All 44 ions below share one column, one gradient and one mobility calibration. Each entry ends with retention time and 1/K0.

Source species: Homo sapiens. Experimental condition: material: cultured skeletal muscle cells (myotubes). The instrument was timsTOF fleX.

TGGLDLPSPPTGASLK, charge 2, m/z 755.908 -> 1/K0 0.926, RT 31.8 min
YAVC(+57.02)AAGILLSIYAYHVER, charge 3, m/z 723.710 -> 1/K0 0.871, RT 51.5 min
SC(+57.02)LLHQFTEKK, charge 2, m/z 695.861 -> 1/K0 0.921, RT 13.5 min
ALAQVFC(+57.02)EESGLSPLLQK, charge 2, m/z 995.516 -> 1/K0 1.057, RT 44.1 min
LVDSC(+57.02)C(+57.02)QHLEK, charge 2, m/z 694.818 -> 1/K0 0.921, RT 9.0 min
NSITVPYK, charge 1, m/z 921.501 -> 1/K0 1.266, RT 16.6 min
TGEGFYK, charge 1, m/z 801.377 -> 1/K0 1.186, RT 10.2 min
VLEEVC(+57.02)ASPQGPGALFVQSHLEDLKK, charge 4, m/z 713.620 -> 1/K0 0.871, RT 36.2 min
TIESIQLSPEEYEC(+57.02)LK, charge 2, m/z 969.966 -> 1/K0 1.043, RT 35.1 min
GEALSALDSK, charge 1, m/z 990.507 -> 1/K0 1.272, RT 15.6 min
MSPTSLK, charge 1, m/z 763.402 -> 1/K0 1.141, RT 10.9 min
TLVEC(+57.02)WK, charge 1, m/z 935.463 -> 1/K0 1.269, RT 19.3 min
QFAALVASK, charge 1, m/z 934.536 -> 1/K0 1.272, RT 19.8 min
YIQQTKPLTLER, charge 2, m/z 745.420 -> 1/K0 0.940, RT 16.6 min
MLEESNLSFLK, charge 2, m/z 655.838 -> 1/K0 0.878, RT 33.7 min
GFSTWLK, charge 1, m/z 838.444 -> 1/K0 1.219, RT 26.4 min
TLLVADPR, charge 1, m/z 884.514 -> 1/K0 1.250, RT 19.4 min
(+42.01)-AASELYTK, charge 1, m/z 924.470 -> 1/K0 1.269, RT 20.0 min
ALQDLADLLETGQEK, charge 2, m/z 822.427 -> 1/K0 0.968, RT 44.5 min
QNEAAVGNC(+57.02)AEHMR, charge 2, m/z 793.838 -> 1/K0 0.991, RT 9.0 min
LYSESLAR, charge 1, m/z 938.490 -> 1/K0 1.271, RT 13.5 min
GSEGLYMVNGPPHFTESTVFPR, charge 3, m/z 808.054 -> 1/K0 0.861, RT 37.6 min
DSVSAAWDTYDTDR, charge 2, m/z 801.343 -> 1/K0 0.941, RT 26.0 min
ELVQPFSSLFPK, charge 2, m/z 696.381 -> 1/K0 0.895, RT 46.9 min
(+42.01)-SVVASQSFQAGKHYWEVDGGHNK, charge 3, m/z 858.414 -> 1/K0 0.940, RT 38.8 min
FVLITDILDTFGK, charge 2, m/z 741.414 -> 1/K0 0.942, RT 60.4 min
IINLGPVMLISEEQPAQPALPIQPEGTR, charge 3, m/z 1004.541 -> 1/K0 0.974, RT 55.4 min
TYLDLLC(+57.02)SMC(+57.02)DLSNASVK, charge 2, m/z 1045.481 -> 1/K0 1.103, RT 51.5 min
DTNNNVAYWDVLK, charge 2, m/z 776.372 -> 1/K0 0.937, RT 37.1 min
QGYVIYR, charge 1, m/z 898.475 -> 1/K0 1.263, RT 15.8 min
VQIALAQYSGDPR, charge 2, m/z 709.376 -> 1/K0 0.896, RT 25.4 min
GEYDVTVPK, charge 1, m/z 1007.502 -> 1/K0 1.273, RT 17.5 min
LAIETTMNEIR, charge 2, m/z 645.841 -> 1/K0 0.860, RT 28.1 min
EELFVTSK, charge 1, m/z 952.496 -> 1/K0 1.267, RT 18.8 min
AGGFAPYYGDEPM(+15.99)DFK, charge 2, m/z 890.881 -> 1/K0 0.997, RT 28.6 min
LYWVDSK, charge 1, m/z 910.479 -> 1/K0 1.274, RT 22.3 min
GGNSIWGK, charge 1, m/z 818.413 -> 1/K0 1.194, RT 13.0 min
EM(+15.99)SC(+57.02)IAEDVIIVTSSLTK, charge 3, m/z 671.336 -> 1/K0 0.878, RT 54.8 min
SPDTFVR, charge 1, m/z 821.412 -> 1/K0 1.179, RT 12.0 min
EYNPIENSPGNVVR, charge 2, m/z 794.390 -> 1/K0 0.917, RT 23.2 min
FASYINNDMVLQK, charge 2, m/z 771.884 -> 1/K0 0.941, RT 29.4 min
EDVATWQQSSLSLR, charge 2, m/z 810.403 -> 1/K0 0.962, RT 29.6 min
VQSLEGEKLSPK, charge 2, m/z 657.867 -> 1/K0 0.903, RT 12.5 min
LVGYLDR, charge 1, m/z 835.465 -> 1/K0 1.217, RT 18.0 min